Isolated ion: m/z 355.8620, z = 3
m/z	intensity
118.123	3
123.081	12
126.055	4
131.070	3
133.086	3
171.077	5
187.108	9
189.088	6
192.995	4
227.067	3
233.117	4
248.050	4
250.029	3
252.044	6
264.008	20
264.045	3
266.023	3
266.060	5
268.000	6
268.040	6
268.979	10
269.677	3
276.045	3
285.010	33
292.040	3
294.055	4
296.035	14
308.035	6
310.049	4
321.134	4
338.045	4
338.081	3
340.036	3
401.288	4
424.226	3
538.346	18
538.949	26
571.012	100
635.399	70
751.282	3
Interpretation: SEDVPHRLL
Est. probability: 90%
Mods: none
Calculated mass: 1064.5615 Da
Explained intensity: 24%
Cleavages seen: 3 of 8
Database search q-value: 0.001
Observed mass: 1064.564 Da
Residues the ladder does not order: S1-V4, R7-L9
Fragment annotation:
401.288: y3
538.346: y4
269.677: y4²⁺
635.399: y5
189.088: a2

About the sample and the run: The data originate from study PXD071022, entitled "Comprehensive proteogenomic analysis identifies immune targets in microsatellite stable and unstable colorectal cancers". Species sampled: Homo sapiens. Recorded for this sample: material: primary tumor tissue (colon); clinical group: colorectal adenocarcinoma; extract: HLA class I peptides (W6/32 immunoprecipitation). No protease was used to prepare these peptides. The peptides were measured on Orbitrap Ascend.